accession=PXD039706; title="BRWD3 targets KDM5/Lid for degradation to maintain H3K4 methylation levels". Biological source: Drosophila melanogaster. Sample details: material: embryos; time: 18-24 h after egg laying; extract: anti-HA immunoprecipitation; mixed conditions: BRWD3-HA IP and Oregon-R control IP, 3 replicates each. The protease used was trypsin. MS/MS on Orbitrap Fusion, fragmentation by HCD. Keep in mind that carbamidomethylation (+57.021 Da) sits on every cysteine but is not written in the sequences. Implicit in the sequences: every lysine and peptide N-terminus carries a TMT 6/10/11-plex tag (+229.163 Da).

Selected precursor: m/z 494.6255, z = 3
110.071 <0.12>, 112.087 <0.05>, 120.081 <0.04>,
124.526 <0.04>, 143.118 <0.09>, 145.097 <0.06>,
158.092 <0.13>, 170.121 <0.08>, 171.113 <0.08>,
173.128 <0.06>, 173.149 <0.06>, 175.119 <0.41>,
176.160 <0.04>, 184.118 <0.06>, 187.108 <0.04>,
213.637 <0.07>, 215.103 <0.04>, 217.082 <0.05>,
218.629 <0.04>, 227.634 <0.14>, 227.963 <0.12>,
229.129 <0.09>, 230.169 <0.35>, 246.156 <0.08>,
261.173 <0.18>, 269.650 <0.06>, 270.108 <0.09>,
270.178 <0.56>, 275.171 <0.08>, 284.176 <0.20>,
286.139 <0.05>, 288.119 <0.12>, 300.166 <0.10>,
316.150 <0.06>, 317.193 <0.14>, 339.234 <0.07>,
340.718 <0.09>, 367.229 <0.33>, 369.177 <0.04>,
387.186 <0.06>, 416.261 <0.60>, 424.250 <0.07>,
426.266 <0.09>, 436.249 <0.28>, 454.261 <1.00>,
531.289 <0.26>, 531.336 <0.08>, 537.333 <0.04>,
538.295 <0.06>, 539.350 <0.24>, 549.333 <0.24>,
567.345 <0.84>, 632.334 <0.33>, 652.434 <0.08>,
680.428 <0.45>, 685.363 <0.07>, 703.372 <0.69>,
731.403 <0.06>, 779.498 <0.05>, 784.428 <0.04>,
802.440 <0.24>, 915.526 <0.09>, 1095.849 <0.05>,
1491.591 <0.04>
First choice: HSILVATDVAAR
How sure: 99%
Modifications: only the fixed ones | Calculated monoisotopic mass: 1480.8565 Da | Error: -1.2 ppm | Share of listed intensity explained: 83% | Cleavages seen: 11 of 11 | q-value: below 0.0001 | Stretches of unproven order: none
Peak labels:
110.071 <0.12> <imm H>, 112.087 <0.05> <imm R-NH3>, 120.081 <0.04> <?>,
124.526 <0.04> <?>, 143.118 <0.09> <VA-CO internal>, 145.097 <0.06> <?>,
158.092 <0.13> <y1-NH3>, 170.121 <0.08> <?>, 171.113 <0.08> <VA internal>,
173.128 <0.06> <?>, 173.149 <0.06> <?>, 175.119 <0.41> <y1>,
176.160 <0.04> <?>, 184.118 <0.06> <b1++>, 187.108 <0.04> <DV-CO internal>,
213.637 <0.07> <?>, 215.103 <0.04> <DV internal>, 217.082 <0.05> <TD internal>,
218.629 <0.04> <b2-H2O++>, 227.634 <0.14> <b2++>, 227.963 <0.12> <?>,
229.129 <0.09> <y2-NH3>, 230.169 <0.35> <whole tag>, 246.156 <0.08> <y2>,
261.173 <0.18> <?>, 269.650 <0.06> <?>, 270.108 <0.09> <ATD-H2O internal>,
270.178 <0.56> <?>, 275.171 <0.08> <b3-H2O++>, 284.176 <0.20> <b3++>,
286.139 <0.05> <DVA internal>, 288.119 <0.12> <ATD internal>, 300.166 <0.10> <y3-NH3>,
316.150 <0.06> <TDV internal>, 317.193 <0.14> <y3>, 339.234 <0.07> <a1>,
340.718 <0.09> <b4++>, 367.229 <0.33> <b1>, 369.177 <0.04> <?>,
387.186 <0.06> <VATD internal>, 416.261 <0.60> <y4>, 424.250 <0.07> <?>,
426.266 <0.09> <a2>, 436.249 <0.28> <b2-H2O>, 454.261 <1.00> <b2>,
531.289 <0.26> <y5>, 531.336 <0.08> <?>, 537.333 <0.04> <?>,
538.295 <0.06> <?>, 539.350 <0.24> <a3>, 549.333 <0.24> <b3-H2O>,
567.345 <0.84> <b3>, 632.334 <0.33> <y6>, 652.434 <0.08> <a4>,
680.428 <0.45> <b4>, 685.363 <0.07> <y7-H2O>, 703.372 <0.69> <y7>,
731.403 <0.06> <?>, 779.498 <0.05> <b5>, 784.428 <0.04> <y8-H2O>,
802.440 <0.24> <y8>, 915.526 <0.09> <y9>, 1095.849 <0.05> <?>,
1491.591 <0.04> <?>